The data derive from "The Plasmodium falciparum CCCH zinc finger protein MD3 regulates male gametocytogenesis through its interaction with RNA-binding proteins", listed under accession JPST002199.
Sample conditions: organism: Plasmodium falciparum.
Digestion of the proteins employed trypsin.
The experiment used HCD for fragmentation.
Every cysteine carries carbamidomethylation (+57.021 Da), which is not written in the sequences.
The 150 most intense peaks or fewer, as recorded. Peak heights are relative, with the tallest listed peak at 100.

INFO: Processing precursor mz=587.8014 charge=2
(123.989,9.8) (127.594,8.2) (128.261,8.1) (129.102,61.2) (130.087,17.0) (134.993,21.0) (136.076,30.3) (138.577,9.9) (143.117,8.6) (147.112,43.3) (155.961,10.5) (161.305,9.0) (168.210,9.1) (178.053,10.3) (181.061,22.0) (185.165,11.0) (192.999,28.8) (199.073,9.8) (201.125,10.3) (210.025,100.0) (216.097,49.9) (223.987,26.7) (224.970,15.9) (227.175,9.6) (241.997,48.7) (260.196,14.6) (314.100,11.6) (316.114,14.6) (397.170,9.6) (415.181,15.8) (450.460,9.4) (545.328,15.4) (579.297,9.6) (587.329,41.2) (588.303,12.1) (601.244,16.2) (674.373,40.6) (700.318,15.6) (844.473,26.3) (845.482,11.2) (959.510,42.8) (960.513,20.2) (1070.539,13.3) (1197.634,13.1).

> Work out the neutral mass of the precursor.
1173.588 Da; that is (m/z − 1.00728) times 2.

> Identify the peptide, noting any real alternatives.
SQDGIEADVIK (0.99)

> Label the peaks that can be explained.
129.102 -> y1-18; 130.087 -> y1-17; 147.112 -> y1; 199.073 -> b2-17; 216.097 -> b2; 260.196 -> y2; 314.100 -> b3-17; 316.114 -> internal EAD; 415.181 -> internal DGIE; 545.328 -> y5; 674.373 -> y6; 844.473 -> y8; 845.482 -> y8+i; 959.510 -> y9; 960.513 -> y9+i; 1070.539 -> y10-17